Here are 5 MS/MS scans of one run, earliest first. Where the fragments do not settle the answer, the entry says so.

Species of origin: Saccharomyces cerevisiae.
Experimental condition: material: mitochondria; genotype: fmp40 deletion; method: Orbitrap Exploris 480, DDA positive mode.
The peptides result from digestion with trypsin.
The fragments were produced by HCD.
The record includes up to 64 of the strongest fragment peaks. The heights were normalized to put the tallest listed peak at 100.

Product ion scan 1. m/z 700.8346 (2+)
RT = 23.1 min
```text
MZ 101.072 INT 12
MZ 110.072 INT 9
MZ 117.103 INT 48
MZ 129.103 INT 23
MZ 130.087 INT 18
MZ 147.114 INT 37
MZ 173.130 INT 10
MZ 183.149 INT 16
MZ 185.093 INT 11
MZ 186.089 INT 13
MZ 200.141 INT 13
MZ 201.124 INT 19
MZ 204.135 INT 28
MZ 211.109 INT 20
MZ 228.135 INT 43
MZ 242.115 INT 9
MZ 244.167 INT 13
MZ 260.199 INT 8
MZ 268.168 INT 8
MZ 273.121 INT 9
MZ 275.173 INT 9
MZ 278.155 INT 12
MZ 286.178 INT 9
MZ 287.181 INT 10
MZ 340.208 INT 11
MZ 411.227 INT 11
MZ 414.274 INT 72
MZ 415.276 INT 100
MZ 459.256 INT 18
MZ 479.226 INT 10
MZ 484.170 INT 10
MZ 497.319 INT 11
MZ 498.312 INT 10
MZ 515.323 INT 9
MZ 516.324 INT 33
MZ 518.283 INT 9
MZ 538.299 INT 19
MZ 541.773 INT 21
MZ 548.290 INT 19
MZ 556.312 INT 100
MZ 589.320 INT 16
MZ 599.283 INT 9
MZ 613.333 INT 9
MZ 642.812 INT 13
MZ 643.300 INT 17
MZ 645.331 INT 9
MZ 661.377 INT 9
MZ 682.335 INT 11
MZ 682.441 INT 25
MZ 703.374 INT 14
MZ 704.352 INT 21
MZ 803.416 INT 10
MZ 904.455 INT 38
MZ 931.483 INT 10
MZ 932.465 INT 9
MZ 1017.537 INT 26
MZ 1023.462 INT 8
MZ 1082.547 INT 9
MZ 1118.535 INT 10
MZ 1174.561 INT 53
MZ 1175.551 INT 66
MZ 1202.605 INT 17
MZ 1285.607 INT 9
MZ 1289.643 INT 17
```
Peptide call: TTDPDHIENVMK via the M+1 peak
Probability: 60%
Observed mass: 1399.655 Da (M+1 peak)
Marked peaks:
```text
MZ 101.072 INT 12 [none]
MZ 110.072 INT 9 [immonium H]
MZ 117.103 INT 48 [none]
MZ 129.103 INT 23 [y1-H2O]
MZ 130.087 INT 18 [y1-NH3]
MZ 147.114 INT 37 [y1]
MZ 173.130 INT 10 [none]
MZ 183.149 INT 16 [none]
MZ 185.093 INT 11 [b2-H2O]
MZ 186.089 INT 13 [none]
MZ 200.141 INT 13 [none]
MZ 201.124 INT 19 [none]
MZ 204.135 INT 28 [none]
MZ 211.109 INT 20 [none]
MZ 228.135 INT 43 [none]
MZ 242.115 INT 9 [none]
MZ 244.167 INT 13 [none]
MZ 260.199 INT 8 [none]
MZ 268.168 INT 8 [none]
MZ 273.121 INT 9 [none]
MZ 275.173 INT 9 [none]
MZ 278.155 INT 12 [y2]
MZ 286.178 INT 9 [none]
MZ 287.181 INT 10 [none]
MZ 340.208 INT 11 [none]
MZ 411.227 INT 11 [none]
MZ 414.274 INT 72 [none]
MZ 415.276 INT 100 [none]
MZ 459.256 INT 18 [none]
MZ 479.226 INT 10 [none]
MZ 484.170 INT 10 [none]
MZ 497.319 INT 11 [none]
MZ 498.312 INT 10 [none]
MZ 515.323 INT 9 [none]
MZ 516.324 INT 33 [none]
MZ 518.283 INT 9 [none]
MZ 538.299 INT 19 [none]
MZ 541.773 INT 21 [y9++]
MZ 548.290 INT 19 [none]
MZ 556.312 INT 100 [none]
MZ 589.320 INT 16 [none]
MZ 599.283 INT 9 [y10++]
MZ 613.333 INT 9 [none]
MZ 642.812 INT 13 [none]
MZ 643.300 INT 17 [none]
MZ 645.331 INT 9 [none]
MZ 661.377 INT 9 [none]
MZ 682.335 INT 11 [none]
MZ 682.441 INT 25 [none]
MZ 703.374 INT 14 [none]
MZ 704.352 INT 21 [none]
MZ 803.416 INT 10 [none]
MZ 904.455 INT 38 [none]
MZ 931.483 INT 10 [none]
MZ 932.465 INT 9 [none]
MZ 1017.537 INT 26 [none]
MZ 1023.462 INT 8 [none]
MZ 1082.547 INT 9 [y9]
MZ 1118.535 INT 10 [none]
MZ 1174.561 INT 53 [none]
MZ 1175.551 INT 66 [none]
MZ 1202.605 INT 17 [none]
MZ 1285.607 INT 9 [none]
MZ 1289.643 INT 17 [none]
```

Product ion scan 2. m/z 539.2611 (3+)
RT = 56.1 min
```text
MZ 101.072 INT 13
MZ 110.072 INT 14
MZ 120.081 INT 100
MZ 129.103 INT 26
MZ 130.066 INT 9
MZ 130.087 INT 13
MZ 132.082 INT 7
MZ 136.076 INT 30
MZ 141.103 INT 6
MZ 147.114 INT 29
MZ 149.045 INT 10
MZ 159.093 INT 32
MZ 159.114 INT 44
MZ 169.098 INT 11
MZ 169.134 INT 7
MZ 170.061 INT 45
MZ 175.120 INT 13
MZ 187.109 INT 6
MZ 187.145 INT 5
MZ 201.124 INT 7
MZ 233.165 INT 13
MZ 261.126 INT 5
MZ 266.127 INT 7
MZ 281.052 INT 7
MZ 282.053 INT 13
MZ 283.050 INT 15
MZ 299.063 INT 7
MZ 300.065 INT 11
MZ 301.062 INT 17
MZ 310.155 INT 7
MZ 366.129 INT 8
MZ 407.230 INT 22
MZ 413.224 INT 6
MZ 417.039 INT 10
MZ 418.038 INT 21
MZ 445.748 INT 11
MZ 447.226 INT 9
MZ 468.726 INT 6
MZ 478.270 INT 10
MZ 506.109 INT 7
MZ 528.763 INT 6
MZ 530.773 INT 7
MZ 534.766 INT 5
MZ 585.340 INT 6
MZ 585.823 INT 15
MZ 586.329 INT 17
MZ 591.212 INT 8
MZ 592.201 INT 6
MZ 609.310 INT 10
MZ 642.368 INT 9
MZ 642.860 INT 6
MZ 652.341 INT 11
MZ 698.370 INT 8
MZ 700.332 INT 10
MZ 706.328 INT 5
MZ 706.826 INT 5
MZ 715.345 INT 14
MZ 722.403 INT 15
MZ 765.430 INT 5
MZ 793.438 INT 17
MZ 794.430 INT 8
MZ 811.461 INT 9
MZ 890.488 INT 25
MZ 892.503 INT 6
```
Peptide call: SVDVEPSVLYSNLR, carrying a calcium ion in place of two protons (+37.947 Da) at an undetermined site
Probability: 35%
Observed mass: 1614.761 Da
Marked peaks:
```text
MZ 101.072 INT 13 [none]
MZ 110.072 INT 14 [none]
MZ 120.081 INT 100 [none]
MZ 129.103 INT 26 [none]
MZ 130.066 INT 9 [none]
MZ 130.087 INT 13 [none]
MZ 132.082 INT 7 [none]
MZ 136.076 INT 30 [immonium Y]
MZ 141.103 INT 6 [none]
MZ 147.114 INT 29 [none]
MZ 149.045 INT 10 [none]
MZ 159.093 INT 32 [none]
MZ 159.114 INT 44 [a2]
MZ 169.098 INT 11 [b2-H2O]
MZ 169.134 INT 7 [none]
MZ 170.061 INT 45 [none]
MZ 175.120 INT 13 [y1]
MZ 187.109 INT 6 [b2]
MZ 187.145 INT 5 [none]
MZ 201.124 INT 7 [none]
MZ 233.165 INT 13 [none]
MZ 261.126 INT 5 [none]
MZ 266.127 INT 7 [none]
MZ 281.052 INT 7 [none]
MZ 282.053 INT 13 [none]
MZ 283.050 INT 15 [none]
MZ 299.063 INT 7 [none]
MZ 300.065 INT 11 [none]
MZ 301.062 INT 17 [none]
MZ 310.155 INT 7 [none]
MZ 366.129 INT 8 [none]
MZ 407.230 INT 22 [none]
MZ 413.224 INT 6 [none]
MZ 417.039 INT 10 [none]
MZ 418.038 INT 21 [none]
MZ 445.748 INT 11 [none]
MZ 447.226 INT 9 [none]
MZ 468.726 INT 6 [none]
MZ 478.270 INT 10 [none]
MZ 506.109 INT 7 [none]
MZ 528.763 INT 6 [none]
MZ 530.773 INT 7 [none]
MZ 534.766 INT 5 [none]
MZ 585.340 INT 6 [none]
MZ 585.823 INT 15 [none]
MZ 586.329 INT 17 [none]
MZ 591.212 INT 8 [none]
MZ 592.201 INT 6 [none]
MZ 609.310 INT 10 [none]
MZ 642.368 INT 9 [none]
MZ 642.860 INT 6 [none]
MZ 652.341 INT 11 [y5]
MZ 698.370 INT 8 [none]
MZ 700.332 INT 10 [none]
MZ 706.328 INT 5 [y12-H2O++]
MZ 706.826 INT 5 [y12-NH3++]
MZ 715.345 INT 14 [y12++]
MZ 722.403 INT 15 [none]
MZ 765.430 INT 5 [y6]
MZ 793.438 INT 17 [none]
MZ 794.430 INT 8 [none]
MZ 811.461 INT 9 [none]
MZ 890.488 INT 25 [none]
MZ 892.503 INT 6 [none]
```

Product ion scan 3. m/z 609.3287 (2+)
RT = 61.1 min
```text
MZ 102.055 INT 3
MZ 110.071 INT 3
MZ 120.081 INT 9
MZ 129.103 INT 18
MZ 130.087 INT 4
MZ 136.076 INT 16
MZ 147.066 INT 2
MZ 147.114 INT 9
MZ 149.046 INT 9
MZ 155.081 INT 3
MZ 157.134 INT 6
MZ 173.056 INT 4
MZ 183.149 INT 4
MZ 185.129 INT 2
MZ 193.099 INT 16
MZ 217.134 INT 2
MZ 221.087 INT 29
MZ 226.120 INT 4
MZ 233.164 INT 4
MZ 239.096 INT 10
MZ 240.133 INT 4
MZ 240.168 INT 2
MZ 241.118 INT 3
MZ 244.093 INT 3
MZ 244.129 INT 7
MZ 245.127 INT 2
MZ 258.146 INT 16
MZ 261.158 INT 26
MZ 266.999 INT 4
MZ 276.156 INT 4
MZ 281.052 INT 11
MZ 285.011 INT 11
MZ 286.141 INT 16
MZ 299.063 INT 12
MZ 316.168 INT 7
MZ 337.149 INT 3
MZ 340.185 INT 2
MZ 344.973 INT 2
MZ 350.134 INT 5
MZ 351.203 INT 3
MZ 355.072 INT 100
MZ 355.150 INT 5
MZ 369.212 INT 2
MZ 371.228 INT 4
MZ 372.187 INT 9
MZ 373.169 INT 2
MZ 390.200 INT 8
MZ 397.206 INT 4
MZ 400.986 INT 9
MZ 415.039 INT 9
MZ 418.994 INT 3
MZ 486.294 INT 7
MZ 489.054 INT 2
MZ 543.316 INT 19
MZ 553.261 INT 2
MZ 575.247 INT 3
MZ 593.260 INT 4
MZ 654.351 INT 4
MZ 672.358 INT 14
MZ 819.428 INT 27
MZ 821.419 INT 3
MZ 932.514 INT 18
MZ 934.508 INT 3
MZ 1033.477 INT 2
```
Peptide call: N(deam)GILFEGPIEK
Probability: 98%
Mass error: +7.3 ppm
Backbone bonds with an ion: 8 of 10
Protein: Uncharacterized ABC transporter ATP-binding protein YDR061W (YDR061W, Q12298)
Location: 242-252
Protein's organism: Saccharomyces cerevisiae
Observed mass: 1216.643 Da
Residues whose order the peaks leave open: N1-G2, P8-I9
Marked peaks:
```text
MZ 102.055 INT 3 [immonium E]
MZ 110.071 INT 3 [none]
MZ 120.081 INT 9 [immonium F]
MZ 129.103 INT 18 [y1-H2O]
MZ 130.087 INT 4 [y1-NH3]
MZ 136.076 INT 16 [none]
MZ 147.066 INT 2 [none]
MZ 147.114 INT 9 [y1]
MZ 149.046 INT 9 [none]
MZ 155.081 INT 3 [none]
MZ 157.134 INT 6 [none]
MZ 173.056 INT 4 [b2]
MZ 183.149 INT 4 [none]
MZ 185.129 INT 2 [none]
MZ 193.099 INT 16 [none]
MZ 217.134 INT 2 [none]
MZ 221.087 INT 29 [none]
MZ 226.120 INT 4 [none]
MZ 233.164 INT 4 [none]
MZ 239.096 INT 10 [none]
MZ 240.133 INT 4 [none]
MZ 240.168 INT 2 [none]
MZ 241.118 INT 3 [none]
MZ 244.093 INT 3 [none]
MZ 244.129 INT 7 [none]
MZ 245.127 INT 2 [none]
MZ 258.146 INT 16 [a3]
MZ 261.158 INT 26 [none]
MZ 266.999 INT 4 [none]
MZ 276.156 INT 4 [y2]
MZ 281.052 INT 11 [none]
MZ 285.011 INT 11 [none]
MZ 286.141 INT 16 [b3]
MZ 299.063 INT 12 [none]
MZ 316.168 INT 7 [none]
MZ 337.149 INT 3 [none]
MZ 340.185 INT 2 [internal PIE]
MZ 344.973 INT 2 [none]
MZ 350.134 INT 5 [none]
MZ 351.203 INT 3 [none]
MZ 355.072 INT 100 [none]
MZ 355.150 INT 5 [none]
MZ 369.212 INT 2 [none]
MZ 371.228 INT 4 [y3-H2O]
MZ 372.187 INT 9 [none]
MZ 373.169 INT 2 [none]
MZ 390.200 INT 8 [none]
MZ 397.206 INT 4 [none]
MZ 400.986 INT 9 [none]
MZ 415.039 INT 9 [none]
MZ 418.994 INT 3 [none]
MZ 486.294 INT 7 [y4]
MZ 489.054 INT 2 [none]
MZ 543.316 INT 19 [y5]
MZ 553.261 INT 2 [none]
MZ 575.247 INT 3 [none]
MZ 593.260 INT 4 [none]
MZ 654.351 INT 4 [y6-H2O]
MZ 672.358 INT 14 [y6]
MZ 819.428 INT 27 [y7]
MZ 821.419 INT 3 [none]
MZ 932.514 INT 18 [y8]
MZ 934.508 INT 3 [none]
MZ 1033.477 INT 2 [none]
```

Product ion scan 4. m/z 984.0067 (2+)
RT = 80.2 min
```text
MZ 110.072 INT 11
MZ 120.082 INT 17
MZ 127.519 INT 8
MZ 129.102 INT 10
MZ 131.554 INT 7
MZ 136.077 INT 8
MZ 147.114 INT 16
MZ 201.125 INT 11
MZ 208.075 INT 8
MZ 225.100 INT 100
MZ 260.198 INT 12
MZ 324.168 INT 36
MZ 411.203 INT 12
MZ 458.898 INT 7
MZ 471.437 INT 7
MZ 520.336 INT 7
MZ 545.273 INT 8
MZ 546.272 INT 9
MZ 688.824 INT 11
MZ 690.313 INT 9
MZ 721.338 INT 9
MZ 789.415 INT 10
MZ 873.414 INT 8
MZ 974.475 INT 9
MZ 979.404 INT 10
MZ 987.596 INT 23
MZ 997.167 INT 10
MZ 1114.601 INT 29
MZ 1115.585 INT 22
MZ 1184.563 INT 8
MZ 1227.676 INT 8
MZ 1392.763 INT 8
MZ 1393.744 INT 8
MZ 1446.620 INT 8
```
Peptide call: SHVSYFEEPDIAAFILK via the M+1 peak
Probability: 99%
Backbone bonds with an ion: 8 of 16
Protein: Probable phospholipase YOR022C, mitochondrial (YOR022C, Q12204)
Location: 680-696
Protein's organism: Saccharomyces cerevisiae
Observed mass: 1965.999 Da (M+1 peak)
Residues whose order the peaks leave open: S1-H2, P9-I15
Marked peaks:
```text
MZ 110.072 INT 11 [immonium H]
MZ 120.082 INT 17 [immonium F]
MZ 127.519 INT 8 [none]
MZ 129.102 INT 10 [y1-H2O]
MZ 131.554 INT 7 [none]
MZ 136.077 INT 8 [immonium Y]
MZ 147.114 INT 16 [y1]
MZ 201.125 INT 11 [none]
MZ 208.075 INT 8 [none]
MZ 225.100 INT 100 [b2]
MZ 260.198 INT 12 [y2]
MZ 324.168 INT 36 [b3]
MZ 411.203 INT 12 [b4]
MZ 458.898 INT 7 [none]
MZ 471.437 INT 7 [none]
MZ 520.336 INT 7 [none]
MZ 545.273 INT 8 [none]
MZ 546.272 INT 9 [none]
MZ 688.824 INT 11 [none]
MZ 690.313 INT 9 [none]
MZ 721.338 INT 9 [b6]
MZ 789.415 INT 10 [none]
MZ 873.414 INT 8 [none]
MZ 974.475 INT 9 [none]
MZ 979.404 INT 10 [b8]
MZ 987.596 INT 23 [y9]
MZ 997.167 INT 10 [none]
MZ 1114.601 INT 29 [none]
MZ 1115.585 INT 22 [none]
MZ 1184.563 INT 8 [none]
MZ 1227.676 INT 8 [y11-H2O]
MZ 1392.763 INT 8 [y12]
MZ 1393.744 INT 8 [none]
MZ 1446.620 INT 8 [none]
```

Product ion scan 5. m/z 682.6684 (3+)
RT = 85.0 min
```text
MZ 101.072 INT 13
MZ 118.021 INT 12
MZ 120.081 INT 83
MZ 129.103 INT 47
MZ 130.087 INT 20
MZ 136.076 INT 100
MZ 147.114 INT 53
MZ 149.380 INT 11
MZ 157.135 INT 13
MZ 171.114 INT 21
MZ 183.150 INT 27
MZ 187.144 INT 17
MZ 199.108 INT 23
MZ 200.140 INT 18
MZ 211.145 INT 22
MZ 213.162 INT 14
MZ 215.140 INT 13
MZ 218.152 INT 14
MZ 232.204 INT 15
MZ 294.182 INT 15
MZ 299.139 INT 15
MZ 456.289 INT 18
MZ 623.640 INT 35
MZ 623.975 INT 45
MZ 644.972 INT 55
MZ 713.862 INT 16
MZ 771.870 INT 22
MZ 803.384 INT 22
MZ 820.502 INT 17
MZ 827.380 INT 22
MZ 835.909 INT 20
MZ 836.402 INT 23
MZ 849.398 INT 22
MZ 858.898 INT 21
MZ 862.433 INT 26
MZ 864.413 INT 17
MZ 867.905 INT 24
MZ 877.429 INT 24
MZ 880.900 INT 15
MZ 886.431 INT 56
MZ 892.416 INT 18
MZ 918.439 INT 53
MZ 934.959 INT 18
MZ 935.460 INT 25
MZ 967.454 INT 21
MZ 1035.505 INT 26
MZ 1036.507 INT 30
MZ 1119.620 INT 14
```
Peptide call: LPTEDSEM(ox)GLVLASALFAK, carrying a calcium ion in place of two protons (+37.947 Da) at an undetermined site
Probability: 40%
Observed mass: 2044.983 Da
Marked peaks:
```text
MZ 101.072 INT 13 [none]
MZ 118.021 INT 12 [none]
MZ 120.081 INT 83 [immonium F]
MZ 129.103 INT 47 [y1-H2O]
MZ 130.087 INT 20 [y1-NH3]
MZ 136.076 INT 100 [none]
MZ 147.114 INT 53 [y1]
MZ 149.380 INT 11 [none]
MZ 157.135 INT 13 [none]
MZ 171.114 INT 21 [none]
MZ 183.150 INT 27 [a2]
MZ 187.144 INT 17 [none]
MZ 199.108 INT 23 [none]
MZ 200.140 INT 18 [y2-H2O]
MZ 211.145 INT 22 [b2]
MZ 213.162 INT 14 [none]
MZ 215.140 INT 13 [none]
MZ 218.152 INT 14 [y2]
MZ 232.204 INT 15 [none]
MZ 294.182 INT 15 [b3-H2O]
MZ 299.139 INT 15 [none]
MZ 456.289 INT 18 [none]
MZ 623.640 INT 35 [none]
MZ 623.975 INT 45 [none]
MZ 644.972 INT 55 [y18+++]
MZ 713.862 INT 16 [none]
MZ 771.870 INT 22 [none]
MZ 803.384 INT 22 [y15++]
MZ 820.502 INT 17 [y8]
MZ 827.380 INT 22 [none]
MZ 835.909 INT 20 [y16-CH4SO++]
MZ 836.402 INT 23 [none]
MZ 849.398 INT 22 [none]
MZ 858.898 INT 21 [y16-H2O++]
MZ 862.433 INT 26 [none]
MZ 864.413 INT 17 [none]
MZ 867.905 INT 24 [y16++]
MZ 877.429 INT 24 [none]
MZ 880.900 INT 15 [none]
MZ 886.431 INT 56 [y17-CH4SO++]
MZ 892.416 INT 18 [none]
MZ 918.439 INT 53 [y17++]
MZ 934.959 INT 18 [none]
MZ 935.460 INT 25 [none]
MZ 967.454 INT 21 [none]
MZ 1035.505 INT 26 [none]
MZ 1036.507 INT 30 [none]
MZ 1119.620 INT 14 [none]
```